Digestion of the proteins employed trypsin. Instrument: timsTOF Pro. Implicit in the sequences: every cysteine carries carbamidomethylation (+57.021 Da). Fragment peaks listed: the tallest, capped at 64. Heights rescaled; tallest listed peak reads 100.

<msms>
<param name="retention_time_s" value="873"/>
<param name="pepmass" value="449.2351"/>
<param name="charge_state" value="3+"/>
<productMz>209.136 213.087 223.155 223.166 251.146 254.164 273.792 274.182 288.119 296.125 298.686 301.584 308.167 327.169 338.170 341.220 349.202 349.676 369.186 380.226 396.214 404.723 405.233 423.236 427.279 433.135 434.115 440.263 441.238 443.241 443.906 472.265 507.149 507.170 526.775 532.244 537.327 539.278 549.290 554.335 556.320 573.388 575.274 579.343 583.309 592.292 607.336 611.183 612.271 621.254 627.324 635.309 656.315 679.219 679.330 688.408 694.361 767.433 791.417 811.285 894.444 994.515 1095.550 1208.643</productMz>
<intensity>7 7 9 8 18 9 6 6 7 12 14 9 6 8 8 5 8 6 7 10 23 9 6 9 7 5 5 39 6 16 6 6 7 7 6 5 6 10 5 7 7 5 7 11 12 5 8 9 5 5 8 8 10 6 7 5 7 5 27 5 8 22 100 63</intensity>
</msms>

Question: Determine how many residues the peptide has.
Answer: Its length is 12 residues.

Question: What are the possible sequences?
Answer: {"HITGEPDRPPAR": "99%"}

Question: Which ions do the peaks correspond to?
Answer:
213.087 int(PD)
223.155 a2
251.146 b2
288.119 int(TGE)
298.686 y5++
369.186 int(PDR)
396.214 y7-NH3++
404.723 y7++
423.236 y4-NH3
440.263 y4
443.241 prec-H2O+++
539.278 y10-H2O++
579.343 y5-NH3
635.309 b6
694.361 y6-NH3
791.417 y7-NH3
994.515 y9
1095.550 y10
1208.643 y11

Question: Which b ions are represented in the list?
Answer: b2 and b6.

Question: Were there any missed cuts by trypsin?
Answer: None were missed.

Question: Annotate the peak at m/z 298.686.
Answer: That's y5++ at m/z 298.686, in other words the last 5 residues (RPPAR), charge 2+.